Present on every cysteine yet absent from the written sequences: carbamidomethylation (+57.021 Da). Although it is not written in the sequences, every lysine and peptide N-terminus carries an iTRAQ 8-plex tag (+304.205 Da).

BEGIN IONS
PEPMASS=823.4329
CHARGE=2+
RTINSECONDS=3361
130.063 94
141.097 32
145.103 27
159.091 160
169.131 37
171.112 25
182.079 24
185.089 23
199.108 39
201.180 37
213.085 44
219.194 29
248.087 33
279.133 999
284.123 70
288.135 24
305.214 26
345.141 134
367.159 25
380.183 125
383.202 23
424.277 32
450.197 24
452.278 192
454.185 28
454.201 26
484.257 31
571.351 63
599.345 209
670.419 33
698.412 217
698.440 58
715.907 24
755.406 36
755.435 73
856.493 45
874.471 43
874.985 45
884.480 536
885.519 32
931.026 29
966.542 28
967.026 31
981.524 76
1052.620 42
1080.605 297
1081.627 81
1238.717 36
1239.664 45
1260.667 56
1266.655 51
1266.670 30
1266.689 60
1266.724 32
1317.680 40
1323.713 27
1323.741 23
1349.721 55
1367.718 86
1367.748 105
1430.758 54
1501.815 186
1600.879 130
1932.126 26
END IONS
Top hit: FFVGEPVWTPY
Probability: 99%
Modified residues: only the fixed ones
Chemical formula: C76[13C]7H112N15[15N]O19
Monoisotopic mass: 1644.8495 Da
Error: +1.1 ppm
Explained intensity: 63%
Backbone bonds with an ion: 10 of 10
Measured neutral mass: 1644.851 Da
Specificity: one end was not made by the enzyme
Ions assigned:
imm. W 159.091
TP-CO internal 171.112
y1 182.079
TP internal 199.108
y2 279.133
GEP internal 284.123
WT internal 288.135
y3 380.183
PVW internal 383.202
a1 424.277
b1 452.278
a2 571.351
b2 599.345
a3 670.419
b3 698.412
b4 755.435
b5 884.480
b6 981.524
b7 1080.605
b8 1266.689
b9-H2O 1349.721
b9 1367.718

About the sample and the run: The biological source of the sample is Arachis hypogaea. The sample: run type: fraction series; material: shell; extract: high-pH reversed-phase peptide fraction; itraq channels: mixed treatment conditions. The protein sample was treated with trypsin for digestion. The peptides were measured on TripleTOF 5600.